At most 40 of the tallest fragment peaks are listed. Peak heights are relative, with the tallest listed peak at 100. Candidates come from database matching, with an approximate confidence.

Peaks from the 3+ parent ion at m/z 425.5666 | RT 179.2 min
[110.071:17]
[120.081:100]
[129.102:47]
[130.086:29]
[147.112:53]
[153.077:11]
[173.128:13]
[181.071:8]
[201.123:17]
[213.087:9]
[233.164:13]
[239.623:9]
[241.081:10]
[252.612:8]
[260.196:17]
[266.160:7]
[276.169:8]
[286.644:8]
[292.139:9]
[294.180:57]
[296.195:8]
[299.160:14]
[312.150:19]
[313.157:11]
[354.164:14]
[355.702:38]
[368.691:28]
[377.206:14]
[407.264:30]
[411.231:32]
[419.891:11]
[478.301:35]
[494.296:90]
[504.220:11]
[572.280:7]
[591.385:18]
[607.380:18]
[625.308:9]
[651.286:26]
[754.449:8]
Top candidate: [Carbamyl]-HKPDFISLFK
Estimated confidence: 0.99
Theoretical neutral mass: 1273.6819 Da; Error: -3.1 ppm; Matched intensity: 65%; Protein match: Nuclear pore complex protein Nup205 (NUP205, Q92621); Location: 46-55; Organism: Homo sapiens; Measured neutral mass: 1273.678 Da; Residues whose order the peaks leave open: K2-D4
Interpreted peaks:
110.071  H immonium
120.081  F immonium
129.102  y1-H2O+
130.086  y1-NH3+
147.112  y1+
153.077  a1+
173.128  IS-CO internal
181.071  b1+
201.123  IS internal
213.087  PD internal
252.612  b4-NH3++
276.169  y2-H2O+
292.139  b2-NH3+
294.180  y2+
407.264  y3+
419.891  p-NH3+++
494.296  y4+
504.220  b4-NH3+
607.380  y5+
651.286  b5-NH3+
754.449  y6+

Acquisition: Sample species: Homo sapiens. Sample details: material: cell line; strain: 59M. Proteins were digested with trypsin. These are HCD spectra.